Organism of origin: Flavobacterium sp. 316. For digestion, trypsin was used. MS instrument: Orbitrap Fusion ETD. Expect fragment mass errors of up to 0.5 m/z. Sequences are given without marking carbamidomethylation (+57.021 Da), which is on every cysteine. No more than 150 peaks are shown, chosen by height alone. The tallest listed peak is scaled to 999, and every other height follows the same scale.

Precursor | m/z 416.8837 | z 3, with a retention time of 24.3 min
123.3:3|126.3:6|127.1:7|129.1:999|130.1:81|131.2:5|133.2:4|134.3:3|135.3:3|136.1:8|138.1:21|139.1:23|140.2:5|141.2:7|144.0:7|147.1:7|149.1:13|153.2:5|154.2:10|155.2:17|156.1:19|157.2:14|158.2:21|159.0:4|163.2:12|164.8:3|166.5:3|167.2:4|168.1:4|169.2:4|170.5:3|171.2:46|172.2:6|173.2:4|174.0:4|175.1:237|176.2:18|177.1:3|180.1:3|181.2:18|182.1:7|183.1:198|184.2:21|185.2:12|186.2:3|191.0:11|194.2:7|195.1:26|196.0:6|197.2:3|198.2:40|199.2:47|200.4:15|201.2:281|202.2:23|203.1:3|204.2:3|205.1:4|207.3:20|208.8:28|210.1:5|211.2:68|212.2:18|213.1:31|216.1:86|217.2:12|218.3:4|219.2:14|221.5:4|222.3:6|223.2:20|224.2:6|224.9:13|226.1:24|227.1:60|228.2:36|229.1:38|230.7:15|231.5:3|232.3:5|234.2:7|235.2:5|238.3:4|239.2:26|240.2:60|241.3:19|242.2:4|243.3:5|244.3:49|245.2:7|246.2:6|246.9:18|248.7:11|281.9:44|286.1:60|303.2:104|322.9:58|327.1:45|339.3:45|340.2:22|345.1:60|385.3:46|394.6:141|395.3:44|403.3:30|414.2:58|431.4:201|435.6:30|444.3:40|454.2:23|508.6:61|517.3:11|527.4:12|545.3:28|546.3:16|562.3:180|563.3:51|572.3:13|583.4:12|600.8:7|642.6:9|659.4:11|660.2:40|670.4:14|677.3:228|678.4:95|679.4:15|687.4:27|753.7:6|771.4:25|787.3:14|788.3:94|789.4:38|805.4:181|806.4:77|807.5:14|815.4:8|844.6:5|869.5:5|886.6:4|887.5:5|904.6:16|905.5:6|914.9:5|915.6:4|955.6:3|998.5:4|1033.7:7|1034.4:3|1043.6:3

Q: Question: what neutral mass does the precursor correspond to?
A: 1247.629 Da, calculated as (m/z − 1.00728) × 3.

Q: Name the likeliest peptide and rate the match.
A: {"SKEVQDMQKR": 0.99}

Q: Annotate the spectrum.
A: y(1) 175.1; b(2)-H2O 198.2; b(2)-NH3 199.2; b(2) 216.1; y(2) 303.2; b(3)-H2O 327.1; b(3) 345.1; y(6)(2+) 403.3; y(3) 431.4; b(4) 444.3; y(4)-NH3 545.3; y(4) 562.3; y(4) 13C 563.3; y(5) 677.3; y(5) 13C 678.4; b(6) 687.4; y(6)-NH3 788.3; y(6)-NH3 13C 789.4; y(6) 805.4; y(6) 13C 806.4

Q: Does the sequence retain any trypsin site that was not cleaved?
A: The enzyme failed to cut after K2 and K9, giving a count of 2.

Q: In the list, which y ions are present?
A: y1, y2, y3, y4, y5 and y6.

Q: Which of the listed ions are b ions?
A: b2, b3, b4 and b6.